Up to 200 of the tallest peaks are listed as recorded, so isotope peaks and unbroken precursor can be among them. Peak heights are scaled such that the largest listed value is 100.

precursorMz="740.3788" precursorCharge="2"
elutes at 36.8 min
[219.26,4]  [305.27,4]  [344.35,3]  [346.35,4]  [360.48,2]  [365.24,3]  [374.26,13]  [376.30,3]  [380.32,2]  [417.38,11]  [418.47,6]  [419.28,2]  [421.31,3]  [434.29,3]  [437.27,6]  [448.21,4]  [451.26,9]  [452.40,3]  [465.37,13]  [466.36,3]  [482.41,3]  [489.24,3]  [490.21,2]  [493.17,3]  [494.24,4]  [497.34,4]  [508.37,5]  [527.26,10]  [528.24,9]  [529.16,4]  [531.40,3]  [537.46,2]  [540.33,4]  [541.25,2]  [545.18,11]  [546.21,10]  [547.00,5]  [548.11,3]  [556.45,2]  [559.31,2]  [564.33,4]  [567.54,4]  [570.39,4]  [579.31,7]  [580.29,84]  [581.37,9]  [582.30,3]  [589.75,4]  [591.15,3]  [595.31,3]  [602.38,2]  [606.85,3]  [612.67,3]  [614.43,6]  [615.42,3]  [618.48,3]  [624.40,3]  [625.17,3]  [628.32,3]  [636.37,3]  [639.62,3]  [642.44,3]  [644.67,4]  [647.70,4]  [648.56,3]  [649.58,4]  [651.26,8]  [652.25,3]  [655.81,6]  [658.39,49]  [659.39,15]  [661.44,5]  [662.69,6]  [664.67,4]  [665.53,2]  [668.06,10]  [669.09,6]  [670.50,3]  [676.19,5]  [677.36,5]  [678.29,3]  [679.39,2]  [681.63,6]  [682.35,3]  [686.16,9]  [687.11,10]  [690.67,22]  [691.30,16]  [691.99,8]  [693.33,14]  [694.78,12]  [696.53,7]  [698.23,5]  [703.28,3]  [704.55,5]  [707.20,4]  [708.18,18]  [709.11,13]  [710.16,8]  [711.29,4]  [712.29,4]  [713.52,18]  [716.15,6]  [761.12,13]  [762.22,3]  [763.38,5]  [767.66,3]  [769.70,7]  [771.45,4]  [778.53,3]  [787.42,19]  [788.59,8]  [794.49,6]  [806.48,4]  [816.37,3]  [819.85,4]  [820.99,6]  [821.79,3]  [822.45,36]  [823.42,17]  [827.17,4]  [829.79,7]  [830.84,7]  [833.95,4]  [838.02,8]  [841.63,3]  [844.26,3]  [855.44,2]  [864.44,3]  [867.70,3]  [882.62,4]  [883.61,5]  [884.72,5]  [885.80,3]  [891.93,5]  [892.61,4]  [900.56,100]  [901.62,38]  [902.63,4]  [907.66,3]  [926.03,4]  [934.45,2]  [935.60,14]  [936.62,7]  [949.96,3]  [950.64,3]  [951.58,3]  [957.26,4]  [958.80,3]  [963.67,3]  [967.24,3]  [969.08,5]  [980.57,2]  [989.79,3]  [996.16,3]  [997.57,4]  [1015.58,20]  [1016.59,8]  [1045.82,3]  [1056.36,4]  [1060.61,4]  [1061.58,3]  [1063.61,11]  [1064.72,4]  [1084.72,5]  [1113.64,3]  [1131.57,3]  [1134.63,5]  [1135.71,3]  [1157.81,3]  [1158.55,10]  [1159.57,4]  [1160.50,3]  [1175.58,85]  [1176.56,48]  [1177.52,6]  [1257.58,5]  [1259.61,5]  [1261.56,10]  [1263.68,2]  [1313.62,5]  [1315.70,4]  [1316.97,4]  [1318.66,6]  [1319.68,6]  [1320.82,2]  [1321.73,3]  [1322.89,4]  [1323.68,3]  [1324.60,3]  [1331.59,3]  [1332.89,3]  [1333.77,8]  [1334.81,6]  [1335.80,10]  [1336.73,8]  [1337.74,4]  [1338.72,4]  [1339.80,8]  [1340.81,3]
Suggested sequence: (itraq8)-C(cam)DLEIQANGR
Probability: 99%
Precursor error: -1.6 ppm; Intensity explained: 34%; Backbone bonds with an ion: 7 of 9; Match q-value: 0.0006; Residues the ladder does not order: N8-R10
Assigned peaks: 417.38 (y4+) | 658.39 (y6+ +IQ) | 787.42 (y7+ +E) | 900.56 (y8+ +L) | 1015.58 (y9+ +D) | 465.37 (b1+ +(itraq8)-C(cam)) | 580.29 (b2+ +D) | 693.33 (b3+ +L) | 822.45 (b4+ +E) | 935.60 (b5+ +I) | 1063.61 (b6+ +Q) | 1134.63 (b7+ +A) | 997.57 (y9-H2O+) | 437.27 (a1+) | 794.49 (a4+) | 466.36 (b1+ 13C) | 581.37 (b2+ 13C) | 659.39 (y6+ 13C) | 788.59 (y7+ 13C) | 823.42 (b4+ 13C) | 901.62 (y8+ 13C) | 936.62 (b5+ 13C) | 1016.59 (y9+ 13C) | 1064.72 (b6+ 13C) | 1135.71 (b7+ 13C)

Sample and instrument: This sample is of Rattus rattus origin. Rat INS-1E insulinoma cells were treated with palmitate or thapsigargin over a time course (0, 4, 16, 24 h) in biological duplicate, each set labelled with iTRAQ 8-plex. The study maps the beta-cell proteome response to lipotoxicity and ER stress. Sample conditions: material: INS-1E insulinoma cells; strain: INS-1E. The digest was prepared with trypsin. The instrument in this experiment was LTQ Orbitrap Velos; ions were fragmented by CID. The fragment scans are low resolution (about ±0.5 m/z).